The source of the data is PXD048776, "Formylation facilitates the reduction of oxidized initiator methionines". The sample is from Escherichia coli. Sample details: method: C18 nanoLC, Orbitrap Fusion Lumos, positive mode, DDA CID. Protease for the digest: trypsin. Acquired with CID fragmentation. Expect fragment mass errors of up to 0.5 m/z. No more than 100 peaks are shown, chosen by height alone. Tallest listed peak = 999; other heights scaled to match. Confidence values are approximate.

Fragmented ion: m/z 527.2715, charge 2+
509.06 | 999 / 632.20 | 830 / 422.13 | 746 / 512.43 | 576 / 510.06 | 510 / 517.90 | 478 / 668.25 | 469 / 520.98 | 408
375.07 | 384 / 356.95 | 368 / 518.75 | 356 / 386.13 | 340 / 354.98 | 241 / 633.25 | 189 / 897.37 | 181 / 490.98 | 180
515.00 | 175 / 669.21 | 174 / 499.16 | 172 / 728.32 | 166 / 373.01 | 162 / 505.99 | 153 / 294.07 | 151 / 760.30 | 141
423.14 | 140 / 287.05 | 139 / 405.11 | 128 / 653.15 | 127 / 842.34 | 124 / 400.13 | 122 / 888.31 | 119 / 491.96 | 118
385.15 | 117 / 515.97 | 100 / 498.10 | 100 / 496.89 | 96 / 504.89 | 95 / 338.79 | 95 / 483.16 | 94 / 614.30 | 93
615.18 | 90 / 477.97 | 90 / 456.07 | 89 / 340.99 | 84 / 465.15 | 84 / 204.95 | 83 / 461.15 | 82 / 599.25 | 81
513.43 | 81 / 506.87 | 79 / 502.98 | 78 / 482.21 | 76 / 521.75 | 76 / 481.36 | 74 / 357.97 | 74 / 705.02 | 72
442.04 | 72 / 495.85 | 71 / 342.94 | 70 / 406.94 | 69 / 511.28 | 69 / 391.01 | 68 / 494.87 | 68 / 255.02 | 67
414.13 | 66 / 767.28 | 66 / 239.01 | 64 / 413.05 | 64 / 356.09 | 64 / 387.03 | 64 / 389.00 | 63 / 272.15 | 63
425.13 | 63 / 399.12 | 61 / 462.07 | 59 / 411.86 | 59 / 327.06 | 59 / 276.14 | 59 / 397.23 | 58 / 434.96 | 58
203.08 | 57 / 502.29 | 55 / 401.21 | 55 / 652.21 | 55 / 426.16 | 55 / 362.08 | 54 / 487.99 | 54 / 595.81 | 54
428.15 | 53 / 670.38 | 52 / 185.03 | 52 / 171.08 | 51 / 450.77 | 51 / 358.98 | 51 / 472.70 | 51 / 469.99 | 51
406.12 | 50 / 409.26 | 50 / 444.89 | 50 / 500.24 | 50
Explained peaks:
- 294.07: y2
- 422.13: y3
- 668.25: y5
- 767.28: y6
- 287.05: b3
- 386.13: b4
- 632.20: b6
- 760.30: b7
- 888.31: b8
- 276.14: y2-H2O
- 405.11: y3-NH3
- 614.30: b6-H2O
- 517.90: precursor-H2O^2
- 387.03: b4 M+1
- 423.14: y3 M+1
- 633.25: b6 M+1
- 669.21: y5 M+1
Proposed peptide: NTAVFVQQF, confident, 99%
Calculated monoisotopic mass: 1052.5291 Da
Cleavages seen: 5 of 8
Taxon: Escherichia coli